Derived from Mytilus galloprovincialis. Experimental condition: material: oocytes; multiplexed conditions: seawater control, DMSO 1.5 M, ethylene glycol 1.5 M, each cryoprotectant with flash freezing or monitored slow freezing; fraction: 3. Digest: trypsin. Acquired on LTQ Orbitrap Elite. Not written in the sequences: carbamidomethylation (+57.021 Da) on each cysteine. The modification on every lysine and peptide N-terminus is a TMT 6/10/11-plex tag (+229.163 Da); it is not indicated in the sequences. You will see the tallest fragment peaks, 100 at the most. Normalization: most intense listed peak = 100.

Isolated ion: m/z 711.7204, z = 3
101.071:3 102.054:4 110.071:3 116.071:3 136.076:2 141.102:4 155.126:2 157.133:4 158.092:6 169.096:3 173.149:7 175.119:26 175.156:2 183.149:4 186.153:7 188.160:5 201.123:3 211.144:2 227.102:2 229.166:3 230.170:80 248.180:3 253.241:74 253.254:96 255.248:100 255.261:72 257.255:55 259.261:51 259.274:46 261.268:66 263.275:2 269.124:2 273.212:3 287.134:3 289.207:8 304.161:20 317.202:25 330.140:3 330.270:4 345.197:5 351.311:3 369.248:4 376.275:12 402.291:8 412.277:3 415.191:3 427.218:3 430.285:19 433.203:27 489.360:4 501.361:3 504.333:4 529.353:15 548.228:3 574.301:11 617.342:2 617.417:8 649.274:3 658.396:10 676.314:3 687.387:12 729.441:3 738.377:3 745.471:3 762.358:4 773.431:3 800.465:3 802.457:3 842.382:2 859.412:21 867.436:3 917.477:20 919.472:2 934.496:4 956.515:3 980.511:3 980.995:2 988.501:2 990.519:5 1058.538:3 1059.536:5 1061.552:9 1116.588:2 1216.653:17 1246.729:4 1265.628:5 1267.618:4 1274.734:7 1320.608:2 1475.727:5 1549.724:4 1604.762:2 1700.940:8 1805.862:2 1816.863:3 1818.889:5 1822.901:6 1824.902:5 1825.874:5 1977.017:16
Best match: SIVESGDKPLTDEER, very high, 99%
Elemental formula: C85[13C]8H155N21[15N]2O33
Calculated mass: 2132.1367 Da
Intensity explained: 29%
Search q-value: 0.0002
Protein's organism: Mytilus galloprovincialis
Residues the ladder does not order: S5-D7
Labelled peaks: 102.054 E immonium, 158.092 y1-NH3, 175.119 y1, 230.170 tag ion, 287.134 y2-NH3, 289.207 a1, 304.161 y2, 317.202 b1, 402.291 a2, 412.277 b2-H2O, 415.191 y3-H2O, 427.218 internal PLTD, 430.285 b2, 433.203 y3, 501.361 a3, 529.353 b3, 548.228 y4, 617.342 internal SGDK, 649.274 y5, 658.396 b4, 738.377 y11 2+, 762.358 y6, 842.382 y7-NH3, 859.412 y7, 917.477 b7, 1246.729 a8, 1274.734 b8, 1700.940 b12